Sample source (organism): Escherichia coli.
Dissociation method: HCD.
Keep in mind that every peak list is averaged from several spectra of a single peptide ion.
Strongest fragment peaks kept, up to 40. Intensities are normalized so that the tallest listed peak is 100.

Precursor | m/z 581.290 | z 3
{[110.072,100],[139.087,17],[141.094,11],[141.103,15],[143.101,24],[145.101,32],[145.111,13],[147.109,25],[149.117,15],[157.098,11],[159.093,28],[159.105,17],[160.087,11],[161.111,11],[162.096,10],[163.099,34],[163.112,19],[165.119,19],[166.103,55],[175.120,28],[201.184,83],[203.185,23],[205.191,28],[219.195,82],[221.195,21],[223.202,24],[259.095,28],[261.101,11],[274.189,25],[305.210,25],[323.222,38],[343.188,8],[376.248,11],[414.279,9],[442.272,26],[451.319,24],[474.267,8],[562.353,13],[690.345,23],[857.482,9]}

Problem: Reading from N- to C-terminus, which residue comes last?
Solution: Arginine (R).

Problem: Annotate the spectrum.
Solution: 175.120 is y1; 274.189 is y2; 474.267 is y4; 690.345 is y6; 442.272 is b1; 343.188 is b3++; 414.279 is a1; 110.072 is immonium H; 159.093 is immonium W; 305.210 is intact tag

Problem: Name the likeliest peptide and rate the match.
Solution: (itraq8)-HWGETHSEAEVR
Posterior probability: 99%
Also possible: nothing close

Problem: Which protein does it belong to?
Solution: Membrane-bound lytic murein transglycosylase A (mltA, P0A935), residues 233 to 244.